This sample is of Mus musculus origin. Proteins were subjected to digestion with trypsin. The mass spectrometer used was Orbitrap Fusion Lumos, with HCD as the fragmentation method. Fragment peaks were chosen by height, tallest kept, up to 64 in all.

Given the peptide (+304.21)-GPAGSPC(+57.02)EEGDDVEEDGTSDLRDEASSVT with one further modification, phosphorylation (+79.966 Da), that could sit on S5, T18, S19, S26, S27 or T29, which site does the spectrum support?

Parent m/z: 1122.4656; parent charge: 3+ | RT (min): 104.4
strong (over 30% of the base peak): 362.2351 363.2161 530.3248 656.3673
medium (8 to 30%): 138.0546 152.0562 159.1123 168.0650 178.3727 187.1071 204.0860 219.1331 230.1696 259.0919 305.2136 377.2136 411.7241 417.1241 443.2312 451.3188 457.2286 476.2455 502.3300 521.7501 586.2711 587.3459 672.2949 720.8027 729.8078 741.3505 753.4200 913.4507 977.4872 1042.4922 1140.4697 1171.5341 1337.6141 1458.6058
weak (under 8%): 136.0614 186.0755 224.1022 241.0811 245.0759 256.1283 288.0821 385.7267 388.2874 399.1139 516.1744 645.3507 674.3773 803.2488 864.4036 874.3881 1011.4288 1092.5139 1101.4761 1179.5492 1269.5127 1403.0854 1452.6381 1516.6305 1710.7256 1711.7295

S5 bears the modification, and the peptide is (+304.21)-GPAGS(+79.97)PC(+57.02)EEGDDVEEDGTSDLRDEASSVT. On the basis of b(8) at 1140.4697, b(9) at 1269.5127 and y(13) at 1337.6141, the site that fits is S5, not T18. The site that agrees with b(8) at 1140.4697, y(11) at 1179.5492 and y(13) at 1337.6141 is S5 and not S19. The ion evidence from y(9) at 977.4872, b(8) at 1140.4697 and y(13) at 1337.6141 matches a modified S5 and not a modification on S26.

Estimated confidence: 0.99
Explained peaks: [(159.1123, "int(SV-28)"), (187.1071, "int(SV)"), (219.1331, "y(2)"), (241.0811, "int(EE-18)"), (245.0759, "int(ED)"), (259.0919, "int(EE)"), (288.0821, "int(GDD)"), (305.2136, "whole tag"), (362.2351, "b(1)"), (417.1241, "int(EGDD)"), (502.3300, "a(3)"), (516.1744, "int(PC(+57.02)EE)"), (530.3248, "b(3)"), (587.3459, "b(4)"), (656.3673, "b(5)-98"), (753.4200, "b(6)-98"), (864.4036, "y(8)"), (913.4507, "b(7)-98"), (977.4872, "y(9)"), (1011.4288, "b(7)"), (1042.4922, "b(8)-98"), (1092.5139, "y(10)"), (1140.4697, "b(8)"), (1171.5341, "b(9)-98"), (1179.5492, "y(11)"), (1269.5127, "b(9)"), (1337.6141, "y(13)"), (1452.6381, "y(14)"), (1458.6058, "b(12)-98"), (1710.7256, "y(16)"), (1711.7295, "y(16) iso1")]